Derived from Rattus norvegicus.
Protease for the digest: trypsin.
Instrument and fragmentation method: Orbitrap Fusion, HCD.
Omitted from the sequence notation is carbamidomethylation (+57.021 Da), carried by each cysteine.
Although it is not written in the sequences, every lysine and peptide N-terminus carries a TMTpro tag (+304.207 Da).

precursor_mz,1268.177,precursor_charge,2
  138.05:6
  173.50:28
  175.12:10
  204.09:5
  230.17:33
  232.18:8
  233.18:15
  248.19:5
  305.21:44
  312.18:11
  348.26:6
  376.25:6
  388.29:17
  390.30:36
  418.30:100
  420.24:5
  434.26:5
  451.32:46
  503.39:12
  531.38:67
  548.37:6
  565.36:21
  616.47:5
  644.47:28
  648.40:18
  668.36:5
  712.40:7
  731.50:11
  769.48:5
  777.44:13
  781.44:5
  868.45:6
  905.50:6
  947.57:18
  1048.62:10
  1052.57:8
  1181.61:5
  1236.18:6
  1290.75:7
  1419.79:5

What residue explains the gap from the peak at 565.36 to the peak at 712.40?
The match is methionine (M) with oxidation: gap 147.04, residue mass 147.04.

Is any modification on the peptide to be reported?
Yes, specifically oxidation on M14.

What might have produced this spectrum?
LILSTDTLEEFQEM[+15.9949]NK
Confidence: 99%

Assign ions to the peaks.
305.21: cleaved tag
390.30: a1
418.30: b1
451.32: y1
503.39: a2
531.38: b2
565.36: y2
616.47: a3
644.47: b3
648.40: y3-CH4SO
712.40: y3
731.50: b4
777.44: y4-CH4SO
905.50: y5-CH4SO
947.57: b6
1048.62: b7
1052.57: y6-CH4SO
1181.61: y7-CH4SO
1236.18: prec-CH4SO^2+
1290.75: b9
1419.79: b10

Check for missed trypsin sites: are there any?
Missed sites: 0.

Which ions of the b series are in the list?
b1, b2, b3, b4, b6, b7, b9 and b10.

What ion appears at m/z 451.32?
m/z 451.32 is labelled y1, which refers to the last residue (K), charge 1+.

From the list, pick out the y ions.
y1, y2 and y3.